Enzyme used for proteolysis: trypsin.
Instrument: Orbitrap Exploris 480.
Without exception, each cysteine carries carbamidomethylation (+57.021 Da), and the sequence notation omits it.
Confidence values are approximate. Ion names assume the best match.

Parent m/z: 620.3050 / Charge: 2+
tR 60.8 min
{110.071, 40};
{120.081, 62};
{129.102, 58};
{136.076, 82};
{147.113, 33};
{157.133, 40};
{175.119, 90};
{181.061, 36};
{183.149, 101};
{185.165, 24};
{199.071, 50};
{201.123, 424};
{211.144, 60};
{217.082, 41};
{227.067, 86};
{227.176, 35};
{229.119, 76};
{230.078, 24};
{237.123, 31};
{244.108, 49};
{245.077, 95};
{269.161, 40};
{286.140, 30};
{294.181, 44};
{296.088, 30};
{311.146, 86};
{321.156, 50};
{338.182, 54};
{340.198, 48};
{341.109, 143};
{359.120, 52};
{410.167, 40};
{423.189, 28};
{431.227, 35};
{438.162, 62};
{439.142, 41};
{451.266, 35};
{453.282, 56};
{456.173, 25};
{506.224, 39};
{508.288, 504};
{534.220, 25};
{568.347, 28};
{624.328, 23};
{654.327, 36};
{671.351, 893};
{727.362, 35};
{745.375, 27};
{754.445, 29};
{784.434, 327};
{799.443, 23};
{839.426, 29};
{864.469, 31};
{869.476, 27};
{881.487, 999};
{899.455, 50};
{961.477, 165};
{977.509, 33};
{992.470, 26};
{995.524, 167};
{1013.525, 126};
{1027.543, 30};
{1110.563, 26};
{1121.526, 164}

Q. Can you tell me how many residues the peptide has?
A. Residue count: 10.

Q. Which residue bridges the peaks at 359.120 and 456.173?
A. It works out to 97.053, which fits proline (P) (residue mass 97.053).

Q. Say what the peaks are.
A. y1 +R = 175.12, y2 +Y = 338.18, y3 +L = 451.27, y4 +G = 508.29, y5 +Y = 671.35, y6 +L = 784.43, y7 +P = 881.49, y8 +N = 995.52, y9 +D = 1110.56, b2 +ED = 245.08, b3 +N = 359.12, b4 +P = 456.17, y2-NH3 = 321.16, y5-NH3 = 654.33, y7-NH3 = 864.47, b2-H2O = 227.07, b3-H2O = 341.11, b4-H2O = 438.16, b4-NH3 = 439.14, a2 = 217.08, internal PL-CO = 183.15, internal PL = 211.14, internal DN = 230.08, internal PLYG = 431.23, immonium Y = 136.08

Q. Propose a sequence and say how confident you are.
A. EDNPLYGLYR
Probability correct: 0.99

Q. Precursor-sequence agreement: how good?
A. The m/z should be 620.3039 in theory, so the error is +1.9 ppm.